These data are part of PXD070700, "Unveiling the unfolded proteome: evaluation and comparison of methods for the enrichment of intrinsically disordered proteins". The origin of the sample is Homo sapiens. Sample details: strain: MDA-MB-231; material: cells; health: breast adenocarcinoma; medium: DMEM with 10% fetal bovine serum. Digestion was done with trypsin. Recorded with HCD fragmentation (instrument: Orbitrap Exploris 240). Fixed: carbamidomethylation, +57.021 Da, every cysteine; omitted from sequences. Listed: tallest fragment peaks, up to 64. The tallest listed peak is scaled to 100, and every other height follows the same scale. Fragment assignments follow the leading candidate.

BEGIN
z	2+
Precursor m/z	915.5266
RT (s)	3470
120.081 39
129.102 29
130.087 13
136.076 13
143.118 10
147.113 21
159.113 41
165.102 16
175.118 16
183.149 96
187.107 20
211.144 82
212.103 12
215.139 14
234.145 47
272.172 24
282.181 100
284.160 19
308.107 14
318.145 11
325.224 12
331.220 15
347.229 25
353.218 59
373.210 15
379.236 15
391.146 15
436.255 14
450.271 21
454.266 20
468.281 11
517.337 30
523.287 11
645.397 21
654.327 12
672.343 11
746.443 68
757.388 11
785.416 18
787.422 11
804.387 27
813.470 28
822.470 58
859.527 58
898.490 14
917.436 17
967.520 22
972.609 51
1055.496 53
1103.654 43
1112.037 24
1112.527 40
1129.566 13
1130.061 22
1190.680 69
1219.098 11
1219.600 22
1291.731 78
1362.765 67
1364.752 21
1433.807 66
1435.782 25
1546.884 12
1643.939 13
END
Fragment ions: 129.102 -> y1-H2O | 130.087 -> y1-NH3 | 147.113 -> y1 | 159.113 -> a2 | 183.149 -> internal PL-CO | 187.107 -> b2 | 211.144 -> internal PL | 215.139 -> internal IT | 234.145 -> y2 | 282.181 -> internal PLA | 284.160 -> b3 | 347.229 -> y3 | 353.218 -> internal PLAA | 379.236 -> b4-H2O | 450.271 -> b5-H2O | 454.266 -> internal PLAAT | 468.281 -> b5 | 517.337 -> y5 | 645.397 -> y6 | 746.443 -> y7 | 813.470 -> y16-H2O^2 | 822.470 -> y16^2 | 859.527 -> y8 | 972.609 -> y9 | 1103.654 -> y10 | 1190.680 -> y11 | 1291.731 -> y12 | 1362.765 -> y13 | 1433.807 -> y14 | 1546.884 -> y15 | 1643.939 -> y16
Putative IDs:
1. SVPLAATSMLITQGLISK | 99%
Mods: none
Calculated monoisotopic mass: 1829.0332 Da
Mass error: +3.0 ppm
Backbone bonds with an ion: 15 of 17
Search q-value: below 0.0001
Neutral mass: 1829.039 Da